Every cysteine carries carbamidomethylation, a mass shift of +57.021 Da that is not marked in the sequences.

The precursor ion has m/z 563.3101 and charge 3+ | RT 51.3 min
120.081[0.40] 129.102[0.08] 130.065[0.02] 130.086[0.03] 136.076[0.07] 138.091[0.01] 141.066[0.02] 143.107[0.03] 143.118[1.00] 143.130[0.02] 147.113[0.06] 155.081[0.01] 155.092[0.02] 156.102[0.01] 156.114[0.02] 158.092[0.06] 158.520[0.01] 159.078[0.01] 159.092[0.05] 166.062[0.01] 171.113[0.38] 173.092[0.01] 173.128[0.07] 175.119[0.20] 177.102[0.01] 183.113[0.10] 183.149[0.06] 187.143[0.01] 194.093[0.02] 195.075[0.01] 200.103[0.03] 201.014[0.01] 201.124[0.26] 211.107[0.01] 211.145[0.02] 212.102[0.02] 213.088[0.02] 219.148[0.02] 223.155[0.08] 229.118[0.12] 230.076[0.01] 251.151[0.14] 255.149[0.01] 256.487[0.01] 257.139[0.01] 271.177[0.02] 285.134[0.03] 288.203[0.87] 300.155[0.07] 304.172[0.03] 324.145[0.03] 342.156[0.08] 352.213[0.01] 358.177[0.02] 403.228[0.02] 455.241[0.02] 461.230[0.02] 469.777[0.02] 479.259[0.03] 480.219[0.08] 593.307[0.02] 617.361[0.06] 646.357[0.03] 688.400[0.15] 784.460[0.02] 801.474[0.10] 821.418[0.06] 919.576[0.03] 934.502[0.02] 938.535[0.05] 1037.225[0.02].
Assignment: AVEVFGFHLATLDLR - 99%
Modifications: none; Elemental formula: C79H122N20O21; Calculated monoisotopic mass: 1686.9093 Da; Precursor error: -0.5 ppm; Share of listed intensity explained: 76%; Bond coverage: 9 of 14; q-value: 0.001; Neutral mass: 1686.908 Da
Assigned peaks:
- 175.12: y1
- 288.20: y2
- 403.23: y3
- 617.36: y5
- 688.40: y6
- 801.47: y7
- 938.54: y8
- 469.78: y8 2+
- 171.11: b2
- 300.16: b3
- 158.09: y1-NH3
- 271.18: y2-NH3
- 784.46: y7-NH3
- 143.12: a2
- 155.08: internal AT-H2O
- 173.09: internal AT
- 201.12: internal VE-CO
- 211.11: internal VE-H2O
- 223.16: internal HL-CO
- 229.12: internal VE
- 251.15: internal HL
- 257.14: internal FH-CO
- 285.13: internal FH
- 342.16: internal GFH
- 455.24: internal GFHL
- 120.08: Imm-F

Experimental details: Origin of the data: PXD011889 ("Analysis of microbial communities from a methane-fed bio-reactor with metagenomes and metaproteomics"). Sample conditions: organism: bioreactor microbial community (Methylocystis, Pseudoxanthomonas, Meiothermus); treatment: methane with selenate as electron acceptor. Peptides were generated by digestion with trypsin. How were the spectra acquired? On Q Exactive Plus, using HCD.